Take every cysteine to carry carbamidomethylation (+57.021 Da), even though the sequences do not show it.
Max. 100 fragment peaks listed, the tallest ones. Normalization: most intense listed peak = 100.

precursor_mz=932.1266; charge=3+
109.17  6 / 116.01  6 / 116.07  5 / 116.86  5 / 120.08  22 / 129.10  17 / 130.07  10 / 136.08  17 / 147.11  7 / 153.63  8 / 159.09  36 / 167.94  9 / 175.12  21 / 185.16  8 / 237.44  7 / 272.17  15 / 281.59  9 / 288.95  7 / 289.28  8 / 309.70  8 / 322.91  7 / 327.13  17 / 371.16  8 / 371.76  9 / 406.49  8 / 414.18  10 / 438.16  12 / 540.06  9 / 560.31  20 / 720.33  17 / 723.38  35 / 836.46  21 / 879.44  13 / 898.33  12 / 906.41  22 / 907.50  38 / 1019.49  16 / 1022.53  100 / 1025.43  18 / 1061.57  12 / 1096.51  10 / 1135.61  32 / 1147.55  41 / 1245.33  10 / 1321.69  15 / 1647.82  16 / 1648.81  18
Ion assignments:
m/z 175.12: y1 +R
m/z 560.31: y5
m/z 723.38: y6 +Y
m/z 836.46: y7 +I
m/z 907.50: y8 +A
m/z 1022.53: y9 +D
m/z 1135.61: y10 +L
m/z 1321.69: y11 +W
m/z 1647.82: y14 +PDN
m/z 720.33: b6
m/z 906.41: b7 +W
m/z 1019.49: b8 +L
m/z 1147.55: b9 +Q
m/z 879.44: y15-H2O(2+)
m/z 327.13: int PDN
m/z 136.08: imm Y
m/z 159.09: imm W
m/z 1648.81: y14 M+1
Rank 1: KDGQQYWLQPDNWLDAIYSNALR
Confidence: 0.50
Alternative assignments: KDGQQYWLQPDNWIDAIYSNALR, 0.50
Observed mass: 2793.358 Da

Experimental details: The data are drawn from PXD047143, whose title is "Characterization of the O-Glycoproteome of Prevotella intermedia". Sample source (organism): Prevotella intermedia ATCC 25611 = DSM 20706. Experimental condition: strain: ATCC 25611. Digestion was done with trypsin. The mass spectrometer used for acquisition was Orbitrap Fusion Lumos.